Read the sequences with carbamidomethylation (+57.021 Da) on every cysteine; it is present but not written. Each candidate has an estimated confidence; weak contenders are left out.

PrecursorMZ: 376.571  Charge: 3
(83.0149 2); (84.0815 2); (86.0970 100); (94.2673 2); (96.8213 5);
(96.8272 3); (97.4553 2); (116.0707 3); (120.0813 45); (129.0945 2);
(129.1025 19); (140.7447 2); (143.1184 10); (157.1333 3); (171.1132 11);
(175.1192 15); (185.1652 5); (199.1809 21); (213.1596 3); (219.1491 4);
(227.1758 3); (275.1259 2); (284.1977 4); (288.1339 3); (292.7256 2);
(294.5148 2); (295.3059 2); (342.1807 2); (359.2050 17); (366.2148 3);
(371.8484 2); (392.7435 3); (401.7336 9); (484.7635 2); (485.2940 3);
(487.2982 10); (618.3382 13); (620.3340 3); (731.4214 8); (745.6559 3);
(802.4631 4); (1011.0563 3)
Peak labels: 84.08 Imm-K-NH3, 86.10 Imm-L/I, 143.12 internal VA-CO, 171.11 internal VA, 175.12 y1+, 185.17 internal IV-CO, 199.18 a2+, 213.16 internal IV, 227.18 b2+, 284.20 internal IVA, 342.18 y3-NH3+, 359.21 y3+, 366.21 y6++, 401.73 y7++, 487.30 y4+, 618.34 y5+, 731.42 y6+, 802.46 y7+
Rank 1: LIVALMKPSR - 0.99
PTMs: none; Formula: C51H94N14O12S; Theoretical neutral mass: 1126.6896 Da; Bonds covered: 7 of 9; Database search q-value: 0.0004; Source protein: Annexin A5 (ANXA5, P08758); Protein's organism: Homo sapiens; Observed mass: 1126.691 Da

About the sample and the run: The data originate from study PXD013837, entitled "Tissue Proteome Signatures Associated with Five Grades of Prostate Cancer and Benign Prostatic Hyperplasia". Origin (species): Homo sapiens. Radical prostatectomy tissue in RNAlater, lysed in 6 M urea/DTT, reduced, alkylated, trypsin digested, HLB SPE desalted; nanoLC C18 reversed phase, Orbitrap positive-mode data-dependent HCD, label-free. Conditions of this sample: material: prostate tissue; clinical group: benign prostatic hyperplasia. Protease: trypsin. Recorded with HCD fragmentation (instrument: Q Exactive).